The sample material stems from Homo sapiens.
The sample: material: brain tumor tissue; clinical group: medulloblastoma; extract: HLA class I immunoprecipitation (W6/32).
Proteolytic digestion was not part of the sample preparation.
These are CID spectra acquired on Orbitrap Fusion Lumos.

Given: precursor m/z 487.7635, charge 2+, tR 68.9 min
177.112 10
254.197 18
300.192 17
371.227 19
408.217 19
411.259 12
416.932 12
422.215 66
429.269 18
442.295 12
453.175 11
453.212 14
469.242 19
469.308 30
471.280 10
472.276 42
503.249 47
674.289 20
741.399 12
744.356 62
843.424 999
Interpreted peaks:
472.276 → y5
503.249 → b4
744.356 → b7
843.424 → b8
Best hit: YPIEPSGVL
P(correct): 90%
Monoisotopic mass: 973.5120 Da
Intensity explained: 78%
Backbone bonds with an ion: 3 of 8
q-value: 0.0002
Source protein: KH domain-containing RNA-binding protein QKI (QKI, Q96PU8)
Residues: 303-311
Species: Homo sapiens
Neutral mass: 973.512 Da